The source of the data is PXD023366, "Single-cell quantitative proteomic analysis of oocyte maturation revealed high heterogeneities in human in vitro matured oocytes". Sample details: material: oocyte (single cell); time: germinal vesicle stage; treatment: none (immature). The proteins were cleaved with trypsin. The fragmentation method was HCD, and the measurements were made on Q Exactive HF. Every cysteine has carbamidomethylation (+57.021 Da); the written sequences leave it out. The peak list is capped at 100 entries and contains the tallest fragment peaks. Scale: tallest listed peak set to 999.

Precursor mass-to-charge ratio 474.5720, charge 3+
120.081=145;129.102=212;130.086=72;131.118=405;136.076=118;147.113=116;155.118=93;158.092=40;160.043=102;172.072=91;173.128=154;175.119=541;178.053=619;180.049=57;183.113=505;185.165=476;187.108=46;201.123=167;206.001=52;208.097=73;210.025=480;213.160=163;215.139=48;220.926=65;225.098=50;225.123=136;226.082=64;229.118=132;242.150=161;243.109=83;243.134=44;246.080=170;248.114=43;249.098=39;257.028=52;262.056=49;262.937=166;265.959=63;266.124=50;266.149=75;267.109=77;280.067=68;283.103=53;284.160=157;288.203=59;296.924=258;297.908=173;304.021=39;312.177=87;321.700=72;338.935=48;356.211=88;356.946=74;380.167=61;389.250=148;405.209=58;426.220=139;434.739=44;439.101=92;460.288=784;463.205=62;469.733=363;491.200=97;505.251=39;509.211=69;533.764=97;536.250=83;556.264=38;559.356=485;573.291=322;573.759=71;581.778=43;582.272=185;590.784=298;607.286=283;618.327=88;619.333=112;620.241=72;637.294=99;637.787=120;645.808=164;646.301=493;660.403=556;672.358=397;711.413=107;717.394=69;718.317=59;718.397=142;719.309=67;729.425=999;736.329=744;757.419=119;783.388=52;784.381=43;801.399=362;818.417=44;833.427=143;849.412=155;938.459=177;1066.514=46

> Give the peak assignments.
y1 (175.119), y11-NH3^2+ (646.301), y5 (672.358), y7^2+ (469.733), y6 (801.399), y4 (573.291), y10^2+ (590.784), y10-NH3^2+ (582.272), y7 (938.459), y11-H2O^2+ (645.808), b2 (242.150), immonium F (120.081), y3 (426.220), b2-NH3 (225.123), y9^2+ (533.764), y2 (312.177), int(NGA) (243.109), int(NGAH) (380.167), y6-H2O (783.388), int(GAH) (266.124), y9 (1066.514), y6-NH3 (784.381), y10-H2O^2+ (581.778), y1-NH3 (158.092), y8^2+ (505.251), y4-NH3 (556.264)

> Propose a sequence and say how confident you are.
LQNGAHEVFNHR (0.99)

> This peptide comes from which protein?
Quinone oxidoreductase (CRYZ, Q08257), residues 190 to 201.

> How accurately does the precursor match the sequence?
Calc. m/z 474.5726, error -1.3 ppm.

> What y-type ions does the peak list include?
y1, y2, y3, y4, y5, y6, y7, y8, y9 and y10.